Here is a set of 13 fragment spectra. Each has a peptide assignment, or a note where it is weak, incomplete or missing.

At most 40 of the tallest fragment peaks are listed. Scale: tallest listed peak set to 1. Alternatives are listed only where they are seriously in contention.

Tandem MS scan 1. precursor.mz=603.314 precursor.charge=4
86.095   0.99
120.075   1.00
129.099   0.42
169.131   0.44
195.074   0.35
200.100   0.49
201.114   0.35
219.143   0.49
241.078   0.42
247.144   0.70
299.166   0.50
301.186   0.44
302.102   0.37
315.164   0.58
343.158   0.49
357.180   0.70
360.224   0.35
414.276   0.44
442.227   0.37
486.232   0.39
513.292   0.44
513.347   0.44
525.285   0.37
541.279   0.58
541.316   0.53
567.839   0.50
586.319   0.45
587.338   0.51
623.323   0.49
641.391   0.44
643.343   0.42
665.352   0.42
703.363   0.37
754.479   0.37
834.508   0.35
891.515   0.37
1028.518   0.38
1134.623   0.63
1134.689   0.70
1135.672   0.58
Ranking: no peptide assigned
Measured neutral mass: 2409.227 Da

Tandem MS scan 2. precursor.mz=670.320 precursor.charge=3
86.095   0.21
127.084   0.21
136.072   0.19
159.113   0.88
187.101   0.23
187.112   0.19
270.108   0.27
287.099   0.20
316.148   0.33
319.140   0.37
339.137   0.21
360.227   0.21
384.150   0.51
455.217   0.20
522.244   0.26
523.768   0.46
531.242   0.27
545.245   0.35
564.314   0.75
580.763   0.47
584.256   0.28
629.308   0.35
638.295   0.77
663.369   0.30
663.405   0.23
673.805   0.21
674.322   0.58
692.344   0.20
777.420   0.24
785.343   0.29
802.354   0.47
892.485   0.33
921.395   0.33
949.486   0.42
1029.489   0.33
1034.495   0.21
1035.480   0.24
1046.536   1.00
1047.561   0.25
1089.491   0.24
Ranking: none found
Measured neutral mass: 2007.938 Da

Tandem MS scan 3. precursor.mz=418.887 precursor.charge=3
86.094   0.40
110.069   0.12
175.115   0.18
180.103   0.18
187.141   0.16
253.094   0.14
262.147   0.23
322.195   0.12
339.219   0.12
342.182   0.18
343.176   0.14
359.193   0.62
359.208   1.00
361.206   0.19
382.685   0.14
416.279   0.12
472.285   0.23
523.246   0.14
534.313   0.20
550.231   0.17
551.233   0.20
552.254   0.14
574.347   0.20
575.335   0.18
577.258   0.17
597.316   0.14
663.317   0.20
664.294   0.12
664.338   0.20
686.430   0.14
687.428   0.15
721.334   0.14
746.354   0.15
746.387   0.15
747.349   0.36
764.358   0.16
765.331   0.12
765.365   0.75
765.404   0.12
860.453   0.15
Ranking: not identified
Measured neutral mass: 1253.639 Da

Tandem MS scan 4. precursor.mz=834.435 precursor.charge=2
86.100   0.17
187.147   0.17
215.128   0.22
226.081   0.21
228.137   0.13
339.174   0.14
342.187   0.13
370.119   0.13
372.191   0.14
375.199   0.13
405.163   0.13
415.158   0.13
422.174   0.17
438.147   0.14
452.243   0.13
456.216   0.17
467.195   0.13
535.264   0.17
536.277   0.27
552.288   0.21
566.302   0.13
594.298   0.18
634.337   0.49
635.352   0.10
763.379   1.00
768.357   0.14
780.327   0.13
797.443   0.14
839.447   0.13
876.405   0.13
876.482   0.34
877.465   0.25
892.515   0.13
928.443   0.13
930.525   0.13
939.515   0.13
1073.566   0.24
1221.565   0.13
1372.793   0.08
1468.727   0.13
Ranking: not identified
Measured neutral mass: 1666.855 Da

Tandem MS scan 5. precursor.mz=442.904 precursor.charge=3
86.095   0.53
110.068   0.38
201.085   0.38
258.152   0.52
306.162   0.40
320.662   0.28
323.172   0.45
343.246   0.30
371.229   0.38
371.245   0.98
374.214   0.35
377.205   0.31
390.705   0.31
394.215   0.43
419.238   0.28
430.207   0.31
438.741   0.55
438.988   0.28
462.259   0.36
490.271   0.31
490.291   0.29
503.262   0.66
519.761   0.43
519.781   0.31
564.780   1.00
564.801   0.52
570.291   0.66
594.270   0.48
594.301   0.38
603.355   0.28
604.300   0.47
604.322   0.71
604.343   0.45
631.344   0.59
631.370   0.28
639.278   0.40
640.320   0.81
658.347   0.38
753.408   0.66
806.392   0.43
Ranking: unknown
Measured neutral mass: 1325.690 Da

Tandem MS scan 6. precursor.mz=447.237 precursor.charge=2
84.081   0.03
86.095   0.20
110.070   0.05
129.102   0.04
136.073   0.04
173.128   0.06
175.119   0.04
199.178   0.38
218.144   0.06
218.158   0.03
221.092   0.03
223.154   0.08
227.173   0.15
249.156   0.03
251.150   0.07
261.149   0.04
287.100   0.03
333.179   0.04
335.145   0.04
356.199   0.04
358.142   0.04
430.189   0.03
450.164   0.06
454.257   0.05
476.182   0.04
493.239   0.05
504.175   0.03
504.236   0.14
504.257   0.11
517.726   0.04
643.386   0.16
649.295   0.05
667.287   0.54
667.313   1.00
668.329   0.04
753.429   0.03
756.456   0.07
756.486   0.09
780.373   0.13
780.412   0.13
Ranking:
- LLYGNDAK (confidence 0.70)
- something else (confidence 0.30)
Measured neutral mass: 892.459 Da
Peak identities: 667.313 -> y_6; 199.178 -> a_2; 86.095 -> imm L/I; 227.173 -> b_2; 504.236 -> y_5; 780.373 -> y_7; 218.144 -> y_2; 649.295 -> y_6-H2O; 136.073 -> imm Y; 333.179 -> y_3; 129.102 -> y_1-H2O; 430.189 -> y_4-NH3; 84.081 -> imm K-NH3

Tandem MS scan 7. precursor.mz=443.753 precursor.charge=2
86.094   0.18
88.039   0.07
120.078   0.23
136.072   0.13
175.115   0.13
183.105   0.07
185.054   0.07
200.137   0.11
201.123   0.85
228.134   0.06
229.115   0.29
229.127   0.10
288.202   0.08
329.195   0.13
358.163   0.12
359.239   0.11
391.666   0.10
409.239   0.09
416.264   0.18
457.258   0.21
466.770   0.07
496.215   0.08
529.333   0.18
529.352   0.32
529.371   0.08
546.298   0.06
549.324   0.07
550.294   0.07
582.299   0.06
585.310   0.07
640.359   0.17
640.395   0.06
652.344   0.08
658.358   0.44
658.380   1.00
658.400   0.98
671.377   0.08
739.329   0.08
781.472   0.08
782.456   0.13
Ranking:
- DIELQIR (confidence 0.35)
- something else (confidence 0.65)
Measured neutral mass: 885.491 Da
Peak identities: 658.380 -> y_5; 201.123 -> a_2; 529.352 -> y_4; 229.115 -> b_2; 416.264 -> y_3; 86.094 -> imm L/I; 358.163 -> b_3; 288.202 -> y_2; 88.039 -> a_1

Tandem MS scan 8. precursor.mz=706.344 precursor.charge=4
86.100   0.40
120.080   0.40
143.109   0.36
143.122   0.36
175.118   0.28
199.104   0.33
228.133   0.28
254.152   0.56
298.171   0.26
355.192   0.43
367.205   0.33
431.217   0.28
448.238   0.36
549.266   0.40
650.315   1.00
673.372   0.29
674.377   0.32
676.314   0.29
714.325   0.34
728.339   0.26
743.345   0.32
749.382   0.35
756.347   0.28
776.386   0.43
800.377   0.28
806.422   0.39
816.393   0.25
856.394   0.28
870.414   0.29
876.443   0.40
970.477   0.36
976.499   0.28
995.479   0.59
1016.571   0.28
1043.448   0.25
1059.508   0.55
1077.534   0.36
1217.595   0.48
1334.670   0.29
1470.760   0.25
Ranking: unknown
Measured neutral mass: 2821.347 Da

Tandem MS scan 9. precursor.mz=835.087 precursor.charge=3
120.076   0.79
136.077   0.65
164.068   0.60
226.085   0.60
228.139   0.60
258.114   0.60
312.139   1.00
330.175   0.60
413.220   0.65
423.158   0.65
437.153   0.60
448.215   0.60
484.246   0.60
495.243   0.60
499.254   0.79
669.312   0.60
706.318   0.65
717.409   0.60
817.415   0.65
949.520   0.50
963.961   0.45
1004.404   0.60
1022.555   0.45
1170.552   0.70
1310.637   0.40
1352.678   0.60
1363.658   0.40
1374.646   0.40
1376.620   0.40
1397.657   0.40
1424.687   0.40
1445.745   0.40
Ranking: none found
Measured neutral mass: 2502.239 Da

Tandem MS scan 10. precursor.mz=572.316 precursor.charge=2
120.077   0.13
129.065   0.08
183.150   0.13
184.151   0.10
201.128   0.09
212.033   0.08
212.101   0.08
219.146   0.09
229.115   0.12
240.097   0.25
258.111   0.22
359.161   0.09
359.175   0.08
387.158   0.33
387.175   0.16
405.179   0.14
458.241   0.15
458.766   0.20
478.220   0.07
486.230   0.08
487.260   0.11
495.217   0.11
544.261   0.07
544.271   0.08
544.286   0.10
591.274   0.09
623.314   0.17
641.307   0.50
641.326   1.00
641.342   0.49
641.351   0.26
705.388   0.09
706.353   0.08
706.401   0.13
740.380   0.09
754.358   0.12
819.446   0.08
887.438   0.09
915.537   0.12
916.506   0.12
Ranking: none found
Measured neutral mass: 1142.617 Da

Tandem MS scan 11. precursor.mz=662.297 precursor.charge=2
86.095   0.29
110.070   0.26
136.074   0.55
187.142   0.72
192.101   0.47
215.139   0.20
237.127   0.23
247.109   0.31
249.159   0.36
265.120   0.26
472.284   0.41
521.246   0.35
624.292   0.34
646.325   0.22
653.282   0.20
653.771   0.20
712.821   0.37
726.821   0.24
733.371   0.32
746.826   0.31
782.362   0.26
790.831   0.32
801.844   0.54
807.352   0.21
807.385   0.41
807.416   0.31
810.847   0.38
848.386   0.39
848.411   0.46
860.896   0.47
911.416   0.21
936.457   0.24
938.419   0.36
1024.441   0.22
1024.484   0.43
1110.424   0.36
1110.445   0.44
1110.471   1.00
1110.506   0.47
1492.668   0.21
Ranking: unidentified
Measured neutral mass: 1322.579 Da

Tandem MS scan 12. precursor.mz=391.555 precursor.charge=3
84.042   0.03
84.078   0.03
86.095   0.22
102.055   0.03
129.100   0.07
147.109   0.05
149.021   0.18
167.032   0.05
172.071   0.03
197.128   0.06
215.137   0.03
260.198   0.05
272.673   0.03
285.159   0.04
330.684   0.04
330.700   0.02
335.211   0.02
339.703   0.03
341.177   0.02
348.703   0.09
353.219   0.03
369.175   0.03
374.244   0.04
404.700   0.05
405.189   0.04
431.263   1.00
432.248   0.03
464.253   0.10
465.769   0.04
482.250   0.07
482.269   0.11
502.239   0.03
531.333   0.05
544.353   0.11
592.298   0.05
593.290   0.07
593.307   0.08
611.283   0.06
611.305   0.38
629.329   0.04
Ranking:
- EIKEEIGNLK (confidence 0.90)
Share of listed intensity explained: 62%; Organism: Homo sapiens; Measured neutral mass: 1171.643 Da
Peak identities: 431.263 -> y_4; 611.305 -> b_5-H2O; 86.095 -> imm L/I; 544.353 -> y_5; 482.269 -> b_4-H2O; 260.198 -> y_2; 629.329 -> b_5; 465.769 -> y_8²⁺; 285.159 -> IGN internal; 374.244 -> y_3; 102.055 -> a_1; 172.071 -> GN internal; 272.673 -> y_5²⁺; 353.219 -> b_3-H2O; 215.137 -> a_2

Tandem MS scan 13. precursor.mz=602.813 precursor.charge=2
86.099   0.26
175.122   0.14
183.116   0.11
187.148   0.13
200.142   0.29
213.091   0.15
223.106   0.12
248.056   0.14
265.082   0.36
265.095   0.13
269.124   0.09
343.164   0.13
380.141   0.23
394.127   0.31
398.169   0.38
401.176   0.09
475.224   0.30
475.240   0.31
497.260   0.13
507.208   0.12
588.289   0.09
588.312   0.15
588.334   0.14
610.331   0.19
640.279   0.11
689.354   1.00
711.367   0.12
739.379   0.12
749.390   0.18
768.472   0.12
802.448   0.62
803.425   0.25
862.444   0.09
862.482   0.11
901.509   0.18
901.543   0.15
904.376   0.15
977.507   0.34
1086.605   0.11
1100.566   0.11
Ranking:
- NLDLSWSELK (confidence 0.45)
- something else (confidence 0.55)
Measured neutral mass: 1203.611 Da
Peak identities: 977.507 -> y_8; 200.142 -> a_2; 86.099 -> imm L/I; 749.390 -> y_6; 343.164 -> b_3; 862.482 -> y_7

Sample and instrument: Organism(s): Homo sapiens. Shotgun proteome profiling of a human induced pluripotent stem cell line using a long monolithic silica C18 column without prefractionation. Replicate injections were measured to build a protein database; no experimental comparison is designed. Cleavage enzyme: trypsin. Acquired on TripleTOF 5600.